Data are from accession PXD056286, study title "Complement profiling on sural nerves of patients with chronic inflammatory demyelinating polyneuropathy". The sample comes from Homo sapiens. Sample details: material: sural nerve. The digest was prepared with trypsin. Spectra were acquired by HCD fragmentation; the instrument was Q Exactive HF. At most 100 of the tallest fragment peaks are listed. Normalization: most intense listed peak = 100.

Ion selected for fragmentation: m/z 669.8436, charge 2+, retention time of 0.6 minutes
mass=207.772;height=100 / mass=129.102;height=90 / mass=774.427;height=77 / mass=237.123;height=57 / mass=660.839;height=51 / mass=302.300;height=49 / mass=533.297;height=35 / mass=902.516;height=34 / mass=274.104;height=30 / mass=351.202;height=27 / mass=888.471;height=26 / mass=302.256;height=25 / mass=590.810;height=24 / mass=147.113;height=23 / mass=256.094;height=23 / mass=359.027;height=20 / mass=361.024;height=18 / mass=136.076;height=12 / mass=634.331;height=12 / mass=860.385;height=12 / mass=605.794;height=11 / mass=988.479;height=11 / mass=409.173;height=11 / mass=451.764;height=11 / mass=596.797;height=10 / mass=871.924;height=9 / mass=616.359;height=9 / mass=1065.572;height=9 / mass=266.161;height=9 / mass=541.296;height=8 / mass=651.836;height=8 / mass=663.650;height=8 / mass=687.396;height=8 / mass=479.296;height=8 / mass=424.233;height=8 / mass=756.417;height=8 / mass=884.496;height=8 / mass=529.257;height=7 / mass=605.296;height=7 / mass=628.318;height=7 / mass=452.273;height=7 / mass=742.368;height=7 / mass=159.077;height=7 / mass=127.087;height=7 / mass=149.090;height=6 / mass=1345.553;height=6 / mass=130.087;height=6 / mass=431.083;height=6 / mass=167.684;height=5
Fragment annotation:
y1-18: 129.102
y1-17: 130.087
imm Y: 136.076
y1: 147.113
b2: 159.077
b3-18: 256.094
internal HK: 266.161
b3: 274.104
y3: 351.202
internal KSAH: 424.233
y8^2+: 451.764
y4: 479.296
y9^2+: 533.297
y10^2+: 590.810
b11^2+: 596.797
y5: 616.359
y11^2+: 634.331
parent-18^2+: 660.839
y6: 687.396
y7-18: 756.417
y7: 774.427
b8: 860.385
y8: 902.516
b9: 988.479
y9: 1065.572
Match: ASDYKSAHKGFK, probability 0.99
Error: -0.1 ppm
Cleavages seen: 10 of 11
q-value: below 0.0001
From protein: Myelin basic protein (MBP, P02686)
Species: Homo sapiens